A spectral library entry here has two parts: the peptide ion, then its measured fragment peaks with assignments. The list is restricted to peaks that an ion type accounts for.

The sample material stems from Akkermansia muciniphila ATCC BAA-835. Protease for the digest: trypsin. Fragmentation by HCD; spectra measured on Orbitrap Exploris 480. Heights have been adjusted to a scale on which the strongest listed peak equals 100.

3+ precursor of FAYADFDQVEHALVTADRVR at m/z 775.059
110.071	9	immonium H
120.081	86	immonium F
136.076	96	immonium Y
175.119	18	y1
191.118	46	a2
207.113	21	int(AY-CO)
219.113	48	b2
235.108	19	int(AY)
350.135	15	int(YAD)
382.176	25	b3
430.289	15	y3
569.331	16	y10^2
633.848	15	y11^2
647.997	12	y17^3
683.384	19	y12^2
738.408	7	y13-H2O^2
738.903	15	y13-NH3^2
804.926	51	y14^2
878.461	69	y15^2
927.467	17	y16-NH3^2
935.976	95	y16^2
962.489	9	y17-H2O^2
962.986	13	y17-NH3^2
971.493	100	y17^2
1053.035	99	y18^2
Confidence in the match: probable, 90%

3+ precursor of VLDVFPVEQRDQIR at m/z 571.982
120.081	6	immonium F
169.133	2	int(PV-CO)
175.119	6	y1
185.165	28	a2
187.108	3	int(DV-CO)
197.128	1	int(PV)
213.160	9	b2
215.103	2	int(DV)
229.118	2	int(LD)
328.187	13	b3
362.173	1	int(DVF)
408.227	5	y6^2
416.262	7	y3
531.292	1	y4
562.296	7	y9-NH3^2
635.831	4	y10-NH3^2
644.343	31	y10^2
693.878	33	y11^2
742.388	1	y12-H2O^2
742.880	3	y12-NH3^2
751.391	100	y12^2
798.420	1	y6-NH3
807.933	24	y13^2
927.461	3	y7-NH3
1026.533	2	y8-NH3
1123.587	5	y9-NH3
1140.618	1	y9
Confidence in the match: confident, 99%

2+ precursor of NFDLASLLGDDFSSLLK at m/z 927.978
120.081	35	immonium F
129.102	40	y1-H2O
147.113	8	y1
201.124	18	int(SL)
229.119	14	int(DL)
234.123	34	a2
245.092	11	b2-NH3
262.118	66	b2
300.158	8	int(DLA)
360.118	10	b3-NH3
377.144	64	b3
460.312	8	y4
490.232	21	b4
547.345	13	y5
561.268	13	b5
630.289	11	b6-H2O
648.301	8	b6
694.411	12	y6
743.374	15	b7-H2O
761.385	8	b7
809.441	9	y7
924.471	12	y8
981.488	100	y9
1094.571	61	y10
1207.670	20	y11
1277.653	9	y12-NH3
1294.684	49	y12
1365.722	37	y13
1478.813	9	y14
1479.822	9	y14+i
Confidence in the match: confident, 99%